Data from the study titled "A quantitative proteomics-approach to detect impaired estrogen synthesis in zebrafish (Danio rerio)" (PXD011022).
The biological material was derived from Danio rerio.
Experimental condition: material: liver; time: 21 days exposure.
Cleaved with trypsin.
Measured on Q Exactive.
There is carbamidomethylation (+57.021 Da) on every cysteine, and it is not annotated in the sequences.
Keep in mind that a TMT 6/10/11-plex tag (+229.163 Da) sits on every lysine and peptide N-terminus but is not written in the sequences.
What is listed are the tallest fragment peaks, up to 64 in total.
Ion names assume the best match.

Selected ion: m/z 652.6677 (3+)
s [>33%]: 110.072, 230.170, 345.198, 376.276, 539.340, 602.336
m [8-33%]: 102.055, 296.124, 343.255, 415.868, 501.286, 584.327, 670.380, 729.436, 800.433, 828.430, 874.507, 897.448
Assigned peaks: 102.055 -> Imm-E, 230.170 -> whole tag, 345.198 -> b1, 376.276 -> y1, 501.286 -> b3, 539.340 -> y2, 584.327 -> b4-H2O, 602.336 -> b4, 670.380 -> y3, 800.433 -> a6, 828.430 -> b6, 897.448 -> b7-H2O
Assignment: N[+0.9840]GVTPESIEEMYK - almost certain
Modified residues: deamidation on N1; Backbone bonds with an ion: 7 of 12; Protein match: Large ribosomal subunit protein uL18 (rpl5a, Q7ZUI0); Location: 229-241; Protein's organism: Danio rerio; Measured neutral mass: 1954.981 Da